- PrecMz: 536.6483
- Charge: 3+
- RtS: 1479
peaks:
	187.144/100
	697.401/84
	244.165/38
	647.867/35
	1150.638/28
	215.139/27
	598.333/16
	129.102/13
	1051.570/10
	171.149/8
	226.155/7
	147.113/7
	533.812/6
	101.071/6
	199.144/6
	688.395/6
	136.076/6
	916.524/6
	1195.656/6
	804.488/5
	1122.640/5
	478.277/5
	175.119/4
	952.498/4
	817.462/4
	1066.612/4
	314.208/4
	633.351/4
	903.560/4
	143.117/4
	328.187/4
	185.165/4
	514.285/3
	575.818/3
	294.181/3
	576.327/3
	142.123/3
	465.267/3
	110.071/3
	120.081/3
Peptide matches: {"TIVVEYVARVPHPK": "firm, 99%"}
PTMs: none; Elemental formula: C75H122N20O19; Calculated mass: 1606.9195 Da; Precursor mass error: +2.2 ppm; Share of listed intensity explained: 80%; Bond coverage: 9 of 13; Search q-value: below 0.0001; From protein: Small ribosomal subunit protein uS17 (rpsQ, B2UMT0); Precursor neutral mass: 1606.923 Da
Identified fragments: imm H (110.071) | y1-H2O (129.102) | imm Y (136.076) | y1 (147.113) | internal-VV-CO (171.149) | a2 (187.144) | internal-VV (199.144) | b2 (215.139) | y2-H2O (226.155) | y2 (244.165) | b3 (314.208) | internal-VVE (328.187) | y12+++ (465.267) | y4 (478.277) | y9++ (533.812) | y10++ (598.333) | y11++ (647.867) | y12-H2O++ (688.395) | y12++ (697.401) | y7 (804.488) | y8 (903.560) | y9 (1066.612) | y10 (1195.656)

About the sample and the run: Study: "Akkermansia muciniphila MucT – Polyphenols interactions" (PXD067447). Species sampled: Akkermansia muciniphila ATCC BAA-835. Experimental condition: strain: MucT (ATCC BAA-835); material: cells; medium: basal medium; treatment: vehicle control; time: 12 h. The digest was prepared with trypsin. Setup: Orbitrap Exploris 480, HCD.